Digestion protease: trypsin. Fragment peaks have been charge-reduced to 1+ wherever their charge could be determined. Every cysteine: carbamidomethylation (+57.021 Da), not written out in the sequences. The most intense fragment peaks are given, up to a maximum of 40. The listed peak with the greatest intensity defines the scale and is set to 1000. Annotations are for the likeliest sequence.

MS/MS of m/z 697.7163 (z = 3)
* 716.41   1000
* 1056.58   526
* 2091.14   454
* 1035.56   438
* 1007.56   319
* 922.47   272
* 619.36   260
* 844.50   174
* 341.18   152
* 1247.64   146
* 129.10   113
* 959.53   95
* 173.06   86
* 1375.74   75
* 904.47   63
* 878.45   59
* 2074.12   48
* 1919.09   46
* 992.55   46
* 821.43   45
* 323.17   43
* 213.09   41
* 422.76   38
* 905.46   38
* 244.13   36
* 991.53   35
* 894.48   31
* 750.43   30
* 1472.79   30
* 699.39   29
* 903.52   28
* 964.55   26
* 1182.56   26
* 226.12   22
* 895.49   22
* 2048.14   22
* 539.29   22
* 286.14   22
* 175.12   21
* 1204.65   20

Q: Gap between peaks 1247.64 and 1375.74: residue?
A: The distance between the peaks is 128.10, which fits the residue mass of lysine (K), 128.09.

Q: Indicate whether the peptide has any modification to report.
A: Yes. To be listed: carbamylation on the N-terminus.

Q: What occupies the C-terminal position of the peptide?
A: Arginine (R).

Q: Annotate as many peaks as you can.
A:
173.06: b1
175.12: y1
213.09: PD internal
226.12: PGA internal
244.13: DK internal
286.14: b2
341.18: PDK internal
422.76: y7 2+
539.29: b4
619.36: y5
699.39: y6-NH3
716.41: y6
821.43: b8
844.50: y7
894.48: a9
922.47: b9
959.53: y8
1007.56: a10
1035.56: b10
1056.58: y9
1247.64: b12
1375.74: b13
1472.79: b14
1919.09: y18
2091.14: precursor

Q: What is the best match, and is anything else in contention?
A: [Carbamyl]-ELPRPGAGTLPDKPPVFTR
Certainty: fairly high

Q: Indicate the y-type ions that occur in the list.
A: y1, y5, y6, y7, y8, y9 and y18.

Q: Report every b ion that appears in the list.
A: b1, b2, b4, b8, b9, b10, b12, b13 and b14.

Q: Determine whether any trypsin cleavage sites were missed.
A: Count: 0.

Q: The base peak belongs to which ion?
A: The m/z 716.41 peak is y6, meaning the last 6 residues (PPVFTR), charge 1+.